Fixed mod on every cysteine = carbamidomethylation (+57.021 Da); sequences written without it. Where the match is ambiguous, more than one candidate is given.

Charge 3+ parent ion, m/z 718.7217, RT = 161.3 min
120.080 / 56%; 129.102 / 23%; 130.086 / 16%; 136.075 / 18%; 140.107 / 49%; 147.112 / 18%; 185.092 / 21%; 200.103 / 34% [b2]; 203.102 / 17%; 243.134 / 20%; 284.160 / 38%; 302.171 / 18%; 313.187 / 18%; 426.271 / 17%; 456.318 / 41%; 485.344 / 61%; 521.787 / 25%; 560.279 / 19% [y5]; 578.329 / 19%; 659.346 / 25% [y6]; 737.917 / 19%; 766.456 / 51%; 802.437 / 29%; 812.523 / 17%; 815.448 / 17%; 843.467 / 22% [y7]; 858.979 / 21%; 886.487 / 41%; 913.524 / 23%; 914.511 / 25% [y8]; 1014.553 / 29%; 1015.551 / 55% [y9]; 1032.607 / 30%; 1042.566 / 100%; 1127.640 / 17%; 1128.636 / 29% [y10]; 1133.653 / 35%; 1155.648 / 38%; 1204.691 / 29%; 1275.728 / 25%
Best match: AQQVSQGLDVLTAK[Propionyl]VENAAR
Conf.: 0.40
Neutral mass: 2153.143 Da

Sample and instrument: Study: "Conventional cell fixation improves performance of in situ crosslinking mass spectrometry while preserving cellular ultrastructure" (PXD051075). Species in the dataset: Escherichia coli and Homo sapiens. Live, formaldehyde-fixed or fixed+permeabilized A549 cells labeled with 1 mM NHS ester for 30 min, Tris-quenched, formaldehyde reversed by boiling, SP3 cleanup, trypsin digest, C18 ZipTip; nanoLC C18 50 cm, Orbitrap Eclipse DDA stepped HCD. Sample details: strain: A549; material: cells; treatment: 4% formaldehyde fixation; dose: 1 mM labeling reagent; time: 30 min labeling; medium: Ham's F-12K with 10% FBS. Enzyme used for proteolysis: trypsin. Fragmentation was carried out by HCD, with Orbitrap Eclipse as the instrument.